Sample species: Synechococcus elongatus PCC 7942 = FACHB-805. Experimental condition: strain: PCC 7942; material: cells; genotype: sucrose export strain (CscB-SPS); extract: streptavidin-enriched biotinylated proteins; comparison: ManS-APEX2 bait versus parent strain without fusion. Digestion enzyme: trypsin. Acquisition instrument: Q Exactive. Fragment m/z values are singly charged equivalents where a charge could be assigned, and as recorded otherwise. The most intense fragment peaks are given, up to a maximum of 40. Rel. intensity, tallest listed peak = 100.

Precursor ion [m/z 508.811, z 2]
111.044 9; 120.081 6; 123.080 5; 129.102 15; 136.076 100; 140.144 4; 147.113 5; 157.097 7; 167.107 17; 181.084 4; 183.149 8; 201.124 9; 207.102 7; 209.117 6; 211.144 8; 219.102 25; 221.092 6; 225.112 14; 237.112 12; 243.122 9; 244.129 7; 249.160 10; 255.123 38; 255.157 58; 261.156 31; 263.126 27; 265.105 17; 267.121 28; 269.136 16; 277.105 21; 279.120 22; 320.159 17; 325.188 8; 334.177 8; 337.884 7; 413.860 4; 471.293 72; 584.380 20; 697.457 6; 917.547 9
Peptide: VGYLIPINK (confidence 99%)
Chemical formula: C49H81N11O12 | Calculated mass: 1015.6066 Da | Explained intensity: 47% | Bond coverage: 7 of 8 | Protein match: N-acetyltransferase domain-containing protein (Synpcc7942_0055, Q31S82) | Protein positions: 36-44 | Taxon: Synechococcus elongatus | Neutral mass: 1015.607 Da
Ion assignments:
  147.113 y1
  261.156 y2
  471.293 y4
  584.380 y5
  697.457 y6
  917.547 y8
  157.097 b2
  320.159 b3
  244.129 y2-NH3
  129.102 a2
  183.149 internal-IP-CO
  211.144 internal-IP
  221.092 internal-GY
  325.188 internal-PIN
  334.177 internal-GYL
  136.076 imm Y